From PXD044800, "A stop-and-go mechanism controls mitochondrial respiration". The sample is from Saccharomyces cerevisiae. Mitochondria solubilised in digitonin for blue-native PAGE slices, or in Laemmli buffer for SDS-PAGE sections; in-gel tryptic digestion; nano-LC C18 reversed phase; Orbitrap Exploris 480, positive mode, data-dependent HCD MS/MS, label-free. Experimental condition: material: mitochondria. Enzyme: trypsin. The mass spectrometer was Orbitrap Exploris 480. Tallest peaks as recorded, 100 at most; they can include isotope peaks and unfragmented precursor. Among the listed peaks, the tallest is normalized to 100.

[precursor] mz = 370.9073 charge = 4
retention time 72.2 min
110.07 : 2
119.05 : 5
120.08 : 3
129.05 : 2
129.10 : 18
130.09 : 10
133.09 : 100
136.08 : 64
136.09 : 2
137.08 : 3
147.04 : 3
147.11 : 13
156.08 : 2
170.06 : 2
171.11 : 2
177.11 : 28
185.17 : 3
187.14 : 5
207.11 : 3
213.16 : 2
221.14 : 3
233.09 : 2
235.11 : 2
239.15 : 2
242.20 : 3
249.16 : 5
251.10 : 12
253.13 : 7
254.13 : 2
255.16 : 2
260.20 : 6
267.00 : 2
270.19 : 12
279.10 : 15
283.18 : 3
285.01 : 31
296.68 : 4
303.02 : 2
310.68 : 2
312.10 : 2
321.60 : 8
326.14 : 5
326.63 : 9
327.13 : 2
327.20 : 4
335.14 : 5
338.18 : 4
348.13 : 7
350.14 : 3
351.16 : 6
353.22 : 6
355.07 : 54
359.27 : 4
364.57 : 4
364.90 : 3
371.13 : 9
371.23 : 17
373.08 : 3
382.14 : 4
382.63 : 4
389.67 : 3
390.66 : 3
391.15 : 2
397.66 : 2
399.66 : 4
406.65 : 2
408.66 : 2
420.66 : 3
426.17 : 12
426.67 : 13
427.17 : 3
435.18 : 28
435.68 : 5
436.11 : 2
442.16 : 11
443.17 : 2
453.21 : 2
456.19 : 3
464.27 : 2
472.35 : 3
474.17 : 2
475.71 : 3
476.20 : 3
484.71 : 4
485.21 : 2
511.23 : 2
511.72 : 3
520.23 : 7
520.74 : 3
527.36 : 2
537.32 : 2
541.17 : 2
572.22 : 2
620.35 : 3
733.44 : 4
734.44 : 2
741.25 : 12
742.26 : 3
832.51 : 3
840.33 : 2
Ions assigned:
y1+ 147.11
y6++ 399.66
y7++ 435.18
y8++ 484.71
y9++ 520.23
b2+ 279.10
b3+ 442.16
y1-H2O+ 129.10
y1-NH3+ 130.09
y6-H2O++ 390.66
y6-NH3++ 391.15
y7-H2O++ 426.17
y7-NH3++ 426.67
y8-H2O++ 475.71
y8-NH3++ 476.20
y9-H2O++ 511.23
y9-NH3++ 511.72
a2+ 251.10
int(DYA) 350.14
imm(Y) 136.08
imm(Y) iso1 137.08
y7++ iso1 435.68
b3+ iso1 443.17
y8++ iso1 485.21
y9++ iso1 520.74
Peptide: YDYAVAEQC(+57.02)PVK, carrying a calcium ion in place of two protons (+37.947 Da) at an undetermined site
Est. probability: 90%
Organism: Saccharomyces cerevisiae
Neutral mass: 1479.600 Da